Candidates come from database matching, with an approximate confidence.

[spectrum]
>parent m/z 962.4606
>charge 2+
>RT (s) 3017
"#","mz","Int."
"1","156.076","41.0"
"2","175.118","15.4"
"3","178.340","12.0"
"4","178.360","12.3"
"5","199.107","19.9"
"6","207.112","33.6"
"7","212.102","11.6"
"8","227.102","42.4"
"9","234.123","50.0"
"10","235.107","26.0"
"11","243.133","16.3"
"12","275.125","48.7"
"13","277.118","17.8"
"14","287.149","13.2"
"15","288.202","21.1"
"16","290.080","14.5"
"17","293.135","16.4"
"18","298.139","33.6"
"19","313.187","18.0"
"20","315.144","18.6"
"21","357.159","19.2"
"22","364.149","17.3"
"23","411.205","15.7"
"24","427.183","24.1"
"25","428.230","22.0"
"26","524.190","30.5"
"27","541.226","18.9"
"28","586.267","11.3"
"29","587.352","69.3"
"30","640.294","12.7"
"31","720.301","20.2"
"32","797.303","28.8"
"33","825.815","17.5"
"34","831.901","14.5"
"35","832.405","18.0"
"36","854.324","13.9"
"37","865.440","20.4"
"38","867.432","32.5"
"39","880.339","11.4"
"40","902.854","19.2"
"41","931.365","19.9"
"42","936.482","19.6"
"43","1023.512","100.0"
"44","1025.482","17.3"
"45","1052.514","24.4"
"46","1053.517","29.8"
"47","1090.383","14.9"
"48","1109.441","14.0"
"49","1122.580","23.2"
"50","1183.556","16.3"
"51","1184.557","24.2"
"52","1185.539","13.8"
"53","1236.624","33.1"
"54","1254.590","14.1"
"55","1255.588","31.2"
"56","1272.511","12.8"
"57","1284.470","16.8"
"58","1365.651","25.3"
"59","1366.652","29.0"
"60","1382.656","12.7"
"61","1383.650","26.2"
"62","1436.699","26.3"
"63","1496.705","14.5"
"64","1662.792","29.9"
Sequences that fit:
  NFPEAENVSAYDGLELR [confident]
Theoretical neutral mass: 1922.9010 Da
Precursor error: +2.9 ppm
Cleavages seen: 11 of 16
Interpreted peaks:
  175.12 y1
  234.12 a2
  288.20 y2
  298.14 int. PEA
  427.18 int. PEAE
  541.23 int. PEAEN
  587.35 y5
  640.29 int. PEAENV
  831.90 y15 2+
  832.41 y15 2+ 13C
  865.44 y7
  936.48 y8
  1023.51 y9
  1122.58 y10
  1236.62 y11
  1365.65 y12
  1366.65 y12 13C
  1436.70 y13
  1662.79 y15
Further peaks fit a co-eluting peptide: SFEC(cam)PVC(cam)TQYFELEVVGPGGPPDGHGDEDDEHHH/4 at m/z 963.15, with y1 156.08, b2 235.11, y2 293.14, b3 364.15, b6 720.30, y9 1090.38, b9 1109.44

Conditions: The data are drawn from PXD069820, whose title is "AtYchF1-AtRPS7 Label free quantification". This one is from Arabidopsis thaliana. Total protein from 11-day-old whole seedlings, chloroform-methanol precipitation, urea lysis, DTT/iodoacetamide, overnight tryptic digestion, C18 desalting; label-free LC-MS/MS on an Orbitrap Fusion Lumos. Experimental condition: material: whole seedlings; time: 11 days old. Digestion of the proteins employed trypsin. MS instrument: Orbitrap Fusion Lumos | fragmentation: HCD.